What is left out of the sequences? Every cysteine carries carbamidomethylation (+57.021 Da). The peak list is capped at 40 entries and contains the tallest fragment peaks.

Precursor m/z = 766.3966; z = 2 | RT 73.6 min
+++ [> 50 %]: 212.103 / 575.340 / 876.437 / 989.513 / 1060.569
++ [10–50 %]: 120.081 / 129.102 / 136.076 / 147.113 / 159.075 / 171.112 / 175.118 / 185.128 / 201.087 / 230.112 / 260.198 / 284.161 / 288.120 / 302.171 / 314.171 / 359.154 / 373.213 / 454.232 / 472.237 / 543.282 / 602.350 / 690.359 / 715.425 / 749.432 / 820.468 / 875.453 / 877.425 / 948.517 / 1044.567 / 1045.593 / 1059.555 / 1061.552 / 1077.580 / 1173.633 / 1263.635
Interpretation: ASAELALGEN(+0.98)SEVLK
How sure: 99%
Mass error: +0.6 ppm; Cleavages seen: 10 of 14
What each peak is: 129.102 is y1-18; 147.113 is y1; 159.075 is b2; 171.112 is int. LG; 185.128 is int. LA; 201.087 is int. AE; 212.103 is b3-18; 230.112 is b3; 260.198 is y2; 288.120 is int. SAE; 314.171 is int. AEL; 359.154 is b4; 454.232 is b5-18; 472.237 is b5; 543.282 is b6; 575.340 is y5; 690.359 is y6; 876.437 is y8; 989.513 is y9; 1060.569 is y10; 1173.633 is y11

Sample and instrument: Derived from Rattus norvegicus. enzyme=trypsin. The instrument used was Q Exactive.